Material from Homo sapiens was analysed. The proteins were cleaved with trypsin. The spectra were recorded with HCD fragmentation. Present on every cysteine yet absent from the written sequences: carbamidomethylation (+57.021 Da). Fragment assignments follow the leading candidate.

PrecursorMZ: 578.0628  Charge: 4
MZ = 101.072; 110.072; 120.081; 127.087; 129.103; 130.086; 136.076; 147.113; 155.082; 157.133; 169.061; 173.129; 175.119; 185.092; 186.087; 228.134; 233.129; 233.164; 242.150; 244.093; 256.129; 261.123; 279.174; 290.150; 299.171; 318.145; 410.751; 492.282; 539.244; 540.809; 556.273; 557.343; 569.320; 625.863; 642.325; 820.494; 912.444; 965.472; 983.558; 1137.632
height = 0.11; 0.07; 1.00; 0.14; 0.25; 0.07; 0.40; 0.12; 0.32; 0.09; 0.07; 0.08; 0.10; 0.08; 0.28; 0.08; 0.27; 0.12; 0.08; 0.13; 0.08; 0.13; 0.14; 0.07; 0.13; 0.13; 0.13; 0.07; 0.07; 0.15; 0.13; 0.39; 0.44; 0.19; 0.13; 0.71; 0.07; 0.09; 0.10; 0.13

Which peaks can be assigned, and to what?
147.113	y1
820.494	y7
410.751	y7++
983.558	y8
492.282	y8++
540.809	y9++
1137.632	y10
569.320	y10++
625.863	y11++
186.087	b2
299.171	b3
556.273	b5
912.444	b8
129.103	y1-H2O
130.086	y1-NH3
169.061	b2-NH3
539.244	b5-NH3
127.087	int(GP-CO)
155.082	int(GP)
228.134	int(NL)
233.129	int(PY-CO)
242.150	int(LQ)
244.093	int(DQ)
261.123	int(PY)
318.145	int(GPY)
101.072	imm Q
120.081	imm F
136.076	imm Y

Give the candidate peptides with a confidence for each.
ANLQELDQFLGPYPYATLKK
Confidence in the match: firm

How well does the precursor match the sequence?
Taking 578.0599 as the calculated m/z, the error equals +5.1 ppm.